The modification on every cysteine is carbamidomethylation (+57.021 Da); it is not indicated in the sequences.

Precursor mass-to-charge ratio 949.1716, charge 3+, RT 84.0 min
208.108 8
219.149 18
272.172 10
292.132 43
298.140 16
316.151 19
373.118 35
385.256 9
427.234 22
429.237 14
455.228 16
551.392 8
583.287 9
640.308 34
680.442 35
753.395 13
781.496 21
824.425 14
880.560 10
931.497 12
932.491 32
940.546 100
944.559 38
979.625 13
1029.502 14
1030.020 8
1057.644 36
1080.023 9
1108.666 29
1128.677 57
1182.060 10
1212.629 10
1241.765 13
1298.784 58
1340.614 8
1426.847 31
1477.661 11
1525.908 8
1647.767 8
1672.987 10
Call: DTVIKPLLVEPEGLEKETTFNSLLC
Estimated probability: 0.90
Other possibilities: none
Formula: C127H209N29O42S; Theoretical neutral mass: 2844.4831 Da; Mass error: +3.5 ppm; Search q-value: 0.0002; Species: Homo sapiens
Ions assigned:
m/z 292.132: y2+
m/z 1108.666: b10+
m/z 316.151: b3+
m/z 298.140: b3-H2O+
m/z 429.237: b4+
m/z 979.625: b9+
m/z 1212.629: b22-NH3++
m/z 880.560: b8+

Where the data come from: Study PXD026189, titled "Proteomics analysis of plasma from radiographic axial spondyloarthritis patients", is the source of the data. Material from Homo sapiens was analysed. The sample: material: depleted plasma; time: baseline; treatment: none (pre-treatment); clinical group: axial spondyloarthritis, non-responder. Peptides were generated by digestion with trypsin. MS/MS acquired on Q Exactive HF.